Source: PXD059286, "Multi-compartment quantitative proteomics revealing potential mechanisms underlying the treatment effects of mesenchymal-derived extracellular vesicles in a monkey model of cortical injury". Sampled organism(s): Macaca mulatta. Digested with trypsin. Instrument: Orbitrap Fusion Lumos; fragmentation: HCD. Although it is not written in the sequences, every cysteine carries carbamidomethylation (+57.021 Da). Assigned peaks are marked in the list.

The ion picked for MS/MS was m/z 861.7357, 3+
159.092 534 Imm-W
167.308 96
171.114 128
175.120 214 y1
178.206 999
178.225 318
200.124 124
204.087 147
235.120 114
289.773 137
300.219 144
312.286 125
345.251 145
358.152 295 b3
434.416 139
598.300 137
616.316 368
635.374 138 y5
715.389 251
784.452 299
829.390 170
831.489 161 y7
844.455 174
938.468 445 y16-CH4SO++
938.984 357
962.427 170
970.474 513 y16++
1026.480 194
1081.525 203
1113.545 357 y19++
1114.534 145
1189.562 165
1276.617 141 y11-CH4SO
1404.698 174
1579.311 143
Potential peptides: {"NGWSAQPTCIKSCDM[+15.9949]PVFKNAR": "about even"}
Observed mass: 2582.185 Da